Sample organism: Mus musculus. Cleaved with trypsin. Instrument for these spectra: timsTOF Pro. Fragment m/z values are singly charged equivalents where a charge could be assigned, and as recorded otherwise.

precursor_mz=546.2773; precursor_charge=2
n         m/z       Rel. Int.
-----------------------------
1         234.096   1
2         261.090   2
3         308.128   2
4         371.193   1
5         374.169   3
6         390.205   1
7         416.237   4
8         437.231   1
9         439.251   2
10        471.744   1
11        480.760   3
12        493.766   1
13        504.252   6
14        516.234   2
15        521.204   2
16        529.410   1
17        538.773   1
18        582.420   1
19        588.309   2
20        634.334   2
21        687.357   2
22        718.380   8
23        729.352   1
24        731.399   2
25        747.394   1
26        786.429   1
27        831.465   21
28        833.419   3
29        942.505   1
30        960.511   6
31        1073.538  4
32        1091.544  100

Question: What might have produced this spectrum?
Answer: MELK[+86.0368]NQSR, probability 0.90

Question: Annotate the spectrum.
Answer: 390.21 y3, 504.25 y4, 718.38 y5, 831.47 y6, 416.24 y6 2+, 960.51 y7, 480.76 y7 2+, 261.09 b2, 374.17 b3, 588.31 b4, 942.51 y7-H2O, 1091.54 parent

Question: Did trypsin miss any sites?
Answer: It has none.

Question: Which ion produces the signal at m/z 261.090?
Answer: The signal at m/z 261.090 corresponds to b2, namely the first 2 residues (ME), charge 1+.